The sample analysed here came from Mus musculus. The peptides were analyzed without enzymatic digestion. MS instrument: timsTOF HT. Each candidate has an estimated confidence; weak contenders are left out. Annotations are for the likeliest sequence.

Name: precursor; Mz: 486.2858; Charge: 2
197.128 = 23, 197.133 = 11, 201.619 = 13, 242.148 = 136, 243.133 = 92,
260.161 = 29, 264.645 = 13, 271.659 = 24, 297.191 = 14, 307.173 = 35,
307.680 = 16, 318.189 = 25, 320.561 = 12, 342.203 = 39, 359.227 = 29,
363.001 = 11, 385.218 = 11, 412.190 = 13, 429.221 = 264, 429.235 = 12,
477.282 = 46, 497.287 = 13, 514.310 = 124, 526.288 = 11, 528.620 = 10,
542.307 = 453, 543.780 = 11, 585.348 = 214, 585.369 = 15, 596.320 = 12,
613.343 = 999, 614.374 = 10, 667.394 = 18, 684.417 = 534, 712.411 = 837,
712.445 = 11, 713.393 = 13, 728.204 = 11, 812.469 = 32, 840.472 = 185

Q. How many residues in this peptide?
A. 9 residues.

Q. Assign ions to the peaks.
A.
- y2-H2O+, 242.148
- y2-NH3+, 243.133
- y2+, 260.161
- b5++, 271.659
- b6++, 307.173
- y3-NH3+, 342.203
- y3+, 359.227
- b4-NH3+, 412.190
- b4+, 429.221
- prec-H2O++, 477.282
- a5+, 514.310
- b5+, 542.307
- a6+, 585.348
- b6-NH3+, 596.320
- b6+, 613.343
- a7+, 684.417
- b7+, 712.411
- a8+, 812.469
- b8+, 840.472

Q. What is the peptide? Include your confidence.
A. RGSQLAVQL - 0.98

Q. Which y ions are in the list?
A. y2 and y3.

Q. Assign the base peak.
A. The annotation at m/z 613.343 is b6+, which stands for the first 6 residues (RGSQLA), charge 1+.